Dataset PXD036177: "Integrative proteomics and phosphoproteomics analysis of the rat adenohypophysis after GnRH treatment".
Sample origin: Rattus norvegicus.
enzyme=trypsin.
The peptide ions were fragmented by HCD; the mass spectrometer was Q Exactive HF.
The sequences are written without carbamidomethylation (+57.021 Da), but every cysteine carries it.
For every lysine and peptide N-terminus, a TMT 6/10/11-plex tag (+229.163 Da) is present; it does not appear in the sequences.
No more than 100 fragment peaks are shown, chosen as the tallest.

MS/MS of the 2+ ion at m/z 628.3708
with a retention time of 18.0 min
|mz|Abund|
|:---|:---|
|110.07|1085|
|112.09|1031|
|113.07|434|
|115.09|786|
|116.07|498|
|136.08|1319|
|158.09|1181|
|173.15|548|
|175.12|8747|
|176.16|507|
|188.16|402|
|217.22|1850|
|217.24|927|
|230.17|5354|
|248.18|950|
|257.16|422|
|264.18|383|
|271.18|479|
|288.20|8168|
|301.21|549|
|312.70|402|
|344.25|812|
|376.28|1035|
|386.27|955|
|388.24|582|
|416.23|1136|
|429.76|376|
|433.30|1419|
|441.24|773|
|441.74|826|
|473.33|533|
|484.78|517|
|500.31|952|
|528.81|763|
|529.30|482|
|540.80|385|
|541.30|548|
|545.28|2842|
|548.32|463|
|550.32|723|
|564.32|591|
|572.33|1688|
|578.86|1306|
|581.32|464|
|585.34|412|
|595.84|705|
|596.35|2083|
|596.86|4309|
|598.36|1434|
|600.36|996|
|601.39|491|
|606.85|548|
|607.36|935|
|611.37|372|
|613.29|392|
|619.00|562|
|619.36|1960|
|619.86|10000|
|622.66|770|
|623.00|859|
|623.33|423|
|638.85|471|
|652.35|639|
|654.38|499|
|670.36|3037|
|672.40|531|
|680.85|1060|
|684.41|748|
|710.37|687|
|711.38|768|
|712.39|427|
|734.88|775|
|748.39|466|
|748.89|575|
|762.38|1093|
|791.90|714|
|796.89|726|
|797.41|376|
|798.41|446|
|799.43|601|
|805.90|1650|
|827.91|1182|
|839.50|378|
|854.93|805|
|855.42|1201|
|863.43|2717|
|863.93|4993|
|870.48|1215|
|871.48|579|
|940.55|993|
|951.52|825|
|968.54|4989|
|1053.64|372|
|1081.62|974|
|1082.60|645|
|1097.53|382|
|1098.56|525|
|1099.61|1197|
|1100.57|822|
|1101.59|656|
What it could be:
- RGEVPAELR (confidence 95%)
Modified residues: only the fixed ones; Mass error: +1.8 ppm; Intensity explained: 40%; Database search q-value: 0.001
Annotation:
imm. R-NH3	112.09
y1-NH3	158.09
y1	175.12
tag ion	230.17
y2-NH3	271.18
y2	288.20
b1	386.27
b7++	484.78
b8++	541.30
b3	572.33
y5	585.34
precursor-H2O++	619.36
precursor-NH3++	619.86
b4-NH3	654.38
y6	684.41
b6	839.50
y8	870.48
b7-NH3	951.52
b7	968.54
b8	1081.62